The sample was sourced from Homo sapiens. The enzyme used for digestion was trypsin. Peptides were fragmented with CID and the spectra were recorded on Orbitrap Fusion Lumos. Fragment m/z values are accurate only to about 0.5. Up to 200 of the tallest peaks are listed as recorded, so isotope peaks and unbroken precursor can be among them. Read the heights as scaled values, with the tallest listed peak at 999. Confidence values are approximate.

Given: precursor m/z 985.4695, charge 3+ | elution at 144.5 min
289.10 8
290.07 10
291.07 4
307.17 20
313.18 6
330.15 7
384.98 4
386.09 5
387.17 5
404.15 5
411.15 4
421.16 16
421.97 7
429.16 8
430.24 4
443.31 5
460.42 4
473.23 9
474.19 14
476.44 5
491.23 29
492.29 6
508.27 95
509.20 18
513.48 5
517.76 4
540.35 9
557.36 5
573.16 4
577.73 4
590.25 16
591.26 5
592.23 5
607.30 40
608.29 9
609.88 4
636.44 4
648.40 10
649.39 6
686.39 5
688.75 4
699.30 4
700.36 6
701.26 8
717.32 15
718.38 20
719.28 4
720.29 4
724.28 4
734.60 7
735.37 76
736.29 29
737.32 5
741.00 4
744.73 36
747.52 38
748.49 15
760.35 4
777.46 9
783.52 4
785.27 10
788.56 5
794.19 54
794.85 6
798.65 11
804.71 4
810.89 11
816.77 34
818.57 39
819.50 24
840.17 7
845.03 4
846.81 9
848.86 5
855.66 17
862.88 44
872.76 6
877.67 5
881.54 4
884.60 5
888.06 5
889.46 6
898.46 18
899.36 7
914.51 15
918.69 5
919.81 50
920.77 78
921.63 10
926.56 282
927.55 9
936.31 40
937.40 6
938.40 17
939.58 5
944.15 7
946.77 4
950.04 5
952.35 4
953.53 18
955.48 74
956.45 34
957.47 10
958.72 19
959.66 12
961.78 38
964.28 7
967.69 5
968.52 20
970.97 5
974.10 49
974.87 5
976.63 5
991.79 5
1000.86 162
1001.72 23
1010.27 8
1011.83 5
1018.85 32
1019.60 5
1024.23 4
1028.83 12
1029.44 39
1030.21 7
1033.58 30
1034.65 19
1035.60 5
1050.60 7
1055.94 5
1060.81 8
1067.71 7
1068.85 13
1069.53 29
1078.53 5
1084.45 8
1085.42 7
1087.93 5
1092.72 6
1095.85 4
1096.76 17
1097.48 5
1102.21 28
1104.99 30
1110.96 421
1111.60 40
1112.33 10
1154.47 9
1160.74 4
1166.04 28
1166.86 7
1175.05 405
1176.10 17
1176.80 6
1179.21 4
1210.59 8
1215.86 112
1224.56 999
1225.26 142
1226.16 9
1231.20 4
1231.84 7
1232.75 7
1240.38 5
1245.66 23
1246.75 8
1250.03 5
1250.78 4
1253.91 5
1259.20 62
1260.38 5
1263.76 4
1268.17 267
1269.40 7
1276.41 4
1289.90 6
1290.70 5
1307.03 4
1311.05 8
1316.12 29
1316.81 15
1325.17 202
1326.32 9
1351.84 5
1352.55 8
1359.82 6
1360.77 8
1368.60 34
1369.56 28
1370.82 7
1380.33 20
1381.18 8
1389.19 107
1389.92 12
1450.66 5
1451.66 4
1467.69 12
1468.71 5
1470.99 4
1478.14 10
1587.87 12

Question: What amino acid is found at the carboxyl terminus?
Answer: It is cysteine (C).

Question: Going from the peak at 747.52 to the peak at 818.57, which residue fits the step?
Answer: Between the peaks lies a gap of 71.05, matching alanine (A), for which the residue mass is 71.04.

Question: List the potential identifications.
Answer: [TMT6plex]-FVTAVATGGPDNQVHFEGYQVSNQC[Carbamidomethyl], confident, 99%

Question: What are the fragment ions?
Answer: 1224.56 -> b21^2+, 1110.96 -> b19^2+, 1175.05 -> b20^2+, 1000.86 -> b17^2+, 508.27 -> y4, 735.37 -> y6, 955.48 -> y8, 794.19 -> b14^2+, 936.31 -> b16^2+, 607.30 -> y5, 818.57 -> b6, 747.52 -> b5, 744.73 -> b13^2+, 956.45 -> y8 13C, 1368.60 -> y11, 1033.58 -> b9, 736.29 -> y6 13C, 491.23 -> y4-NH3, 1369.56 -> y11 13C, 819.50 -> b6 13C, 1245.66 -> b11, 1034.65 -> b9 13C, 509.20 -> y4 13C, 748.49 -> b5 13C, 608.29 -> y5 13C, 1246.75 -> b11 13C, 492.29 -> y4-NH3 13C

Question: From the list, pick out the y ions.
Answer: y4, y5, y6, y8 and y11.